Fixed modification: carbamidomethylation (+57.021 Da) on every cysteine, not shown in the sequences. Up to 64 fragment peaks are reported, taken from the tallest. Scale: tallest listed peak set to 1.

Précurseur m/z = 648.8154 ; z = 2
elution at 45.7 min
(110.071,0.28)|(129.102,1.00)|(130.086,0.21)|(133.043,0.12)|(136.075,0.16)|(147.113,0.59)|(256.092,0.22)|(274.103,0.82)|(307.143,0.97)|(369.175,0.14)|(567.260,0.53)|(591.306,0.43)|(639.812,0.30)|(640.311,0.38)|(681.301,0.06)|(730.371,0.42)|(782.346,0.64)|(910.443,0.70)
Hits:
- DGTIKTNPYCK	99%
PTMs: only the fixed ones
Molecular formula: C55H89N15O19S
Monoisotopic mass: 1295.6180 Da
Error: -1.3 ppm
Bonds covered: 8 of 10
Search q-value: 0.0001
Precursor neutral mass: 1295.616 Da
Assignments: 129.102 y1-H2O, 307.143 y2, 274.103 b3, 910.443 y7, 782.346 y6, 147.113 y1, 567.260 y4, 591.306 y10 2+, 730.371 b7, 640.311 p-H2O 2+ isotope, 639.812 p-H2O 2+, 256.092 b3-H2O, 130.086 y1-NH3, 136.075 imm. Y, 369.175 b4-H2O, 133.043 imm. C(cam), 681.301 y5

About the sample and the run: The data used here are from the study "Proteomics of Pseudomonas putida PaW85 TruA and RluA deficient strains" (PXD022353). organism=Pseudomonas putida KT2440. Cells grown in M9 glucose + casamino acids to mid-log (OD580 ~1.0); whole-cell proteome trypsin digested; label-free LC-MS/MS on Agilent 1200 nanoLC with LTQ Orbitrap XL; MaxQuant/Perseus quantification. Sample conditions: strain: PaW85 (KT2440 isogenic); material: whole cells; genotype: wild type; medium: M9 glucose + casamino acids; time: mid-log phase. Peptides were produced with trypsin as the protease. Mass spectrometer used: LTQ Orbitrap XL.